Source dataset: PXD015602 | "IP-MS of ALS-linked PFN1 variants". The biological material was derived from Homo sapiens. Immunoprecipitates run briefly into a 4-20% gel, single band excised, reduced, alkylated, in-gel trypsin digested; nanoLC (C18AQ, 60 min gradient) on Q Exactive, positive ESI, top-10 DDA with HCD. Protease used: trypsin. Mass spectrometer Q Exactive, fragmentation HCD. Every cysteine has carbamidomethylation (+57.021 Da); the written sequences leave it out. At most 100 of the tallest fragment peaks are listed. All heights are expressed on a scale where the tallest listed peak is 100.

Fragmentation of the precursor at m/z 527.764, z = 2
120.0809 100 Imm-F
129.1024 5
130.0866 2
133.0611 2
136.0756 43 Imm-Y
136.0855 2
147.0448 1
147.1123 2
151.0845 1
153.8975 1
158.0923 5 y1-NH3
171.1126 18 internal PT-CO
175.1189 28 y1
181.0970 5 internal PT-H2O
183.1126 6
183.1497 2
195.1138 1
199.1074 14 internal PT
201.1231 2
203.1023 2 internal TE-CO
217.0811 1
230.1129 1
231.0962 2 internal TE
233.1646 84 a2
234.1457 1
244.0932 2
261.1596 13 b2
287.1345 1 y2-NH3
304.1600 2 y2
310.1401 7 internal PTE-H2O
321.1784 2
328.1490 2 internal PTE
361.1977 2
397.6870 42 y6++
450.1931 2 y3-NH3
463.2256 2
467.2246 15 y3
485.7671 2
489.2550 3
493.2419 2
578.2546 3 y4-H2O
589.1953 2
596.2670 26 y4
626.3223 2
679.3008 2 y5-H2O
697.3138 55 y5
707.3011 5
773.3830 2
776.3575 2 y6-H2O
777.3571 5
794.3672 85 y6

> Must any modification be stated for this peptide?
No reportable modification.

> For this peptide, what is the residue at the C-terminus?
Arginine (R).

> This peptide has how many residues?
Peptide length = 8 residues.

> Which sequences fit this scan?
1. FLPTEYER, 99%

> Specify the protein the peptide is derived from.
Formin-like protein 1 (FMNL1, O95466), residues 755 to 762.